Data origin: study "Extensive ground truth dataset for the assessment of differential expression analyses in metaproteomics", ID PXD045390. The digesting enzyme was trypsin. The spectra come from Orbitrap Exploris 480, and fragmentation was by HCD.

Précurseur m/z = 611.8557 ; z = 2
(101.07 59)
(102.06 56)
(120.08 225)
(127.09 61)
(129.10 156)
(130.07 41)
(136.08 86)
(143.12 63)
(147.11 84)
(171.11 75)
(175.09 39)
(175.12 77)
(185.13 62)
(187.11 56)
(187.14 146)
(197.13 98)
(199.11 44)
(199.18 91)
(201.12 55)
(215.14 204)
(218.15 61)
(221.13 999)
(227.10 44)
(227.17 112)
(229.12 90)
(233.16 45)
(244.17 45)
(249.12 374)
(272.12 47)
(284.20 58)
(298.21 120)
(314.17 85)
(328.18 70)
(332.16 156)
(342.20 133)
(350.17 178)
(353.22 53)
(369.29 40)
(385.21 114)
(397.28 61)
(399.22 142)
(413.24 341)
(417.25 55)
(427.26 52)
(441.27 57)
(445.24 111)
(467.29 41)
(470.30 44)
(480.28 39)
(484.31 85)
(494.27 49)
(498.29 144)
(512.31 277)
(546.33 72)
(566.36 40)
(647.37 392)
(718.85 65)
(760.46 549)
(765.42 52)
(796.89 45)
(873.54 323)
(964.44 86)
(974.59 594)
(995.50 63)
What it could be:
#1 TFTLITNTLAK (confidence 99%)
Modifications: none
Explained intensity: 60%
Bonds covered: 7 of 10
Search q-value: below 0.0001
Labelled peaks:
(101.07 59) <?>
(102.06 56) <?>
(120.08 225) <imm. F>
(127.09 61) <?>
(129.10 156) <y1-H2O>
(130.07 41) <?>
(136.08 86) <?>
(143.12 63) <?>
(147.11 84) <y1>
(171.11 75) <?>
(175.09 39) <?>
(175.12 77) <?>
(185.13 62) <LA internal>
(187.11 56) <?>
(187.14 146) <TL-CO internal>
(197.13 98) <TL-H2O internal>
(199.11 44) <?>
(199.18 91) <LI-CO internal>
(201.12 55) <y2-NH3>
(215.14 204) <TL internal>
(218.15 61) <y2>
(221.13 999) <a2>
(227.10 44) <?>
(227.17 112) <LI internal>
(229.12 90) <?>
(233.16 45) <?>
(244.17 45) <?>
(249.12 374) <b2>
(272.12 47) <?>
(284.20 58) <?>
(298.21 120) <?>
(314.17 85) <?>
(328.18 70) <?>
(332.16 156) <b3-H2O>
(342.20 133) <?>
(350.17 178) <b3>
(353.22 53) <?>
(369.29 40) <?>
(385.21 114) <?>
(397.28 61) <?>
(399.22 142) <?>
(413.24 341) <?>
(417.25 55) <?>
(427.26 52) <?>
(441.27 57) <?>
(445.24 111) <b4-H2O>
(467.29 41) <?>
(470.30 44) <?>
(480.28 39) <?>
(484.31 85) <?>
(494.27 49) <?>
(498.29 144) <?>
(512.31 277) <?>
(546.33 72) <y5>
(566.36 40) <?>
(647.37 392) <y6>
(718.85 65) <?>
(760.46 549) <y7>
(765.42 52) <?>
(796.89 45) <?>
(873.54 323) <y8>
(964.44 86) <?>
(974.59 594) <y9>
(995.50 63) <?>